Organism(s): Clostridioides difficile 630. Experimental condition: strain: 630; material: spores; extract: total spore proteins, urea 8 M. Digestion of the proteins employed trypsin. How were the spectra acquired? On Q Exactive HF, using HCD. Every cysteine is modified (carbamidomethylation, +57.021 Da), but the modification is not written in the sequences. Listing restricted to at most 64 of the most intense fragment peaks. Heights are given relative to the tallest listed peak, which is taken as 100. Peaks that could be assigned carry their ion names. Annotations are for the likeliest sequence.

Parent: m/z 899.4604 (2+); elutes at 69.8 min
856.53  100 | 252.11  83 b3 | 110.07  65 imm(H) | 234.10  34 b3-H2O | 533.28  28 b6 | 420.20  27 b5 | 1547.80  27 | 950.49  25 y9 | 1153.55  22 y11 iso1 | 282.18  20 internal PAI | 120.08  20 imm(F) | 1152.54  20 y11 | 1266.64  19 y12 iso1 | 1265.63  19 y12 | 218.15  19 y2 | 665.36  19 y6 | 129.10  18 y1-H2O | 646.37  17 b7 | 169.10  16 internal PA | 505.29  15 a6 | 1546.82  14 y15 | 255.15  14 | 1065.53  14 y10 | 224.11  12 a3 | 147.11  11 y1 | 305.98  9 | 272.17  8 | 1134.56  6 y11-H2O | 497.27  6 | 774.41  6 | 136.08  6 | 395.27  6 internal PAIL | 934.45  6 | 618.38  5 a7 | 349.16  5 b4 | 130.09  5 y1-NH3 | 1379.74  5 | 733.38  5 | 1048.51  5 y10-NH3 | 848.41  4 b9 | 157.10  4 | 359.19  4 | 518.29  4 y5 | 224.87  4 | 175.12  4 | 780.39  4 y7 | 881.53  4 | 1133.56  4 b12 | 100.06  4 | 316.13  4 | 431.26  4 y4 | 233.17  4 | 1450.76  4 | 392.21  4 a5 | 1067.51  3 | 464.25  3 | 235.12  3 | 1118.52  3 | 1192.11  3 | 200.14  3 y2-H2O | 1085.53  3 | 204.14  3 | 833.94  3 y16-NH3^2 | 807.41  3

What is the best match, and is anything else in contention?
GGHPAILSN[Deamidated]GLDFSNVAK [99%]

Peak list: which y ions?
y1, y2, y4, y5, y6, y7, y9, y10, y11, y12 and y15.

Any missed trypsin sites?
Zero missed sites.

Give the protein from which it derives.
Alpha/beta hydrolase (CD630_21810, Q185W9), residues 232 to 249.